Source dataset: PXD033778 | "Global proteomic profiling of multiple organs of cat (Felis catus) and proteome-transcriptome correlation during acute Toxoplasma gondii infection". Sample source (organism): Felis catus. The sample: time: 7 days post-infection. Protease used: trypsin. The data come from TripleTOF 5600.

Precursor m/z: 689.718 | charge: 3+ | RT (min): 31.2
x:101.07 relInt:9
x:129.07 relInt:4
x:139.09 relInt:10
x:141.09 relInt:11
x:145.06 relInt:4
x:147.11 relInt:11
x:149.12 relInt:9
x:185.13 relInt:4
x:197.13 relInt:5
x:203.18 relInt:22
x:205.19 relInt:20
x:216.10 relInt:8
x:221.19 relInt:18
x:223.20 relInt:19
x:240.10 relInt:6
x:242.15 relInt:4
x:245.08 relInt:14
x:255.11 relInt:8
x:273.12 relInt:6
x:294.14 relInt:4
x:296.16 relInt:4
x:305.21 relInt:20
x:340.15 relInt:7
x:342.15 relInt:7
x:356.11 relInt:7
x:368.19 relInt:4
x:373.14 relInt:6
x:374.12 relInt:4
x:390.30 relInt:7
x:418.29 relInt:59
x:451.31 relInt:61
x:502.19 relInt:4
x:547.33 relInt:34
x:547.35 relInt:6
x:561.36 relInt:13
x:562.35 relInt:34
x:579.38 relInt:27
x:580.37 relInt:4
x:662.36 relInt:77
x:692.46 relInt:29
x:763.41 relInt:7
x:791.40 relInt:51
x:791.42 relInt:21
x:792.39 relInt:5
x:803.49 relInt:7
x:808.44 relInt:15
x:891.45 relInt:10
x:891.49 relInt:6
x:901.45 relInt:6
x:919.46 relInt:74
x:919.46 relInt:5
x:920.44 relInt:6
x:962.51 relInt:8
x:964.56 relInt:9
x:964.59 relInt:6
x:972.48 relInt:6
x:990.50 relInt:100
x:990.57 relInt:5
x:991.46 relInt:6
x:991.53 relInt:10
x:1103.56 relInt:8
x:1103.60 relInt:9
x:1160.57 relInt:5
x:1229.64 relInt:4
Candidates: {"(itraq8)-IEDEQALGSQLQK(itraq8)": "99%"}
Backbone bonds with an ion: 10 of 12 | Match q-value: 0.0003 | Order taken from the database: G8-Q10
Peaks accounted for:
x:101.07 relInt:9 label:?
x:129.07 relInt:4 label:?
x:139.09 relInt:10 label:?
x:141.09 relInt:11 label:?
x:145.06 relInt:4 label:internal GS
x:147.11 relInt:11 label:?
x:149.12 relInt:9 label:?
x:185.13 relInt:4 label:internal AL
x:197.13 relInt:5 label:?
x:203.18 relInt:22 label:?
x:205.19 relInt:20 label:?
x:216.10 relInt:8 label:internal SQ
x:221.19 relInt:18 label:?
x:223.20 relInt:19 label:?
x:240.10 relInt:6 label:?
x:242.15 relInt:4 label:internal QL
x:245.08 relInt:14 label:?
x:255.11 relInt:8 label:?
x:273.12 relInt:6 label:internal GSQ
x:294.14 relInt:4 label:?
x:296.16 relInt:4 label:?
x:305.21 relInt:20 label:?
x:340.15 relInt:7 label:?
x:342.15 relInt:7 label:?
x:356.11 relInt:7 label:?
x:368.19 relInt:4 label:?
x:373.14 relInt:6 label:?
x:374.12 relInt:4 label:internal EDE
x:390.30 relInt:7 label:a1
x:418.29 relInt:59 label:b1
x:451.31 relInt:61 label:y1
x:502.19 relInt:4 label:?
x:547.33 relInt:34 label:b2
x:547.35 relInt:6 label:?
x:561.36 relInt:13 label:?
x:562.35 relInt:34 label:y2-NH3
x:579.38 relInt:27 label:y2
x:580.37 relInt:4 label:?
x:662.36 relInt:77 label:b3
x:692.46 relInt:29 label:y3
x:763.41 relInt:7 label:a4
x:791.40 relInt:51 label:b4
x:791.42 relInt:21 label:?
x:792.39 relInt:5 label:?
x:803.49 relInt:7 label:y4-NH3
x:808.44 relInt:15 label:?
x:891.45 relInt:10 label:?
x:891.49 relInt:6 label:?
x:901.45 relInt:6 label:b5-H2O
x:919.46 relInt:74 label:?
x:919.46 relInt:5 label:b5
x:920.44 relInt:6 label:?
x:962.51 relInt:8 label:a6
x:964.56 relInt:9 label:y6
x:964.59 relInt:6 label:?
x:972.48 relInt:6 label:b6-H2O
x:990.50 relInt:100 label:b6
x:990.57 relInt:5 label:?
x:991.46 relInt:6 label:?
x:991.53 relInt:10 label:?
x:1103.56 relInt:8 label:?
x:1103.60 relInt:9 label:?
x:1160.57 relInt:5 label:?
x:1229.64 relInt:4 label:b9-H2O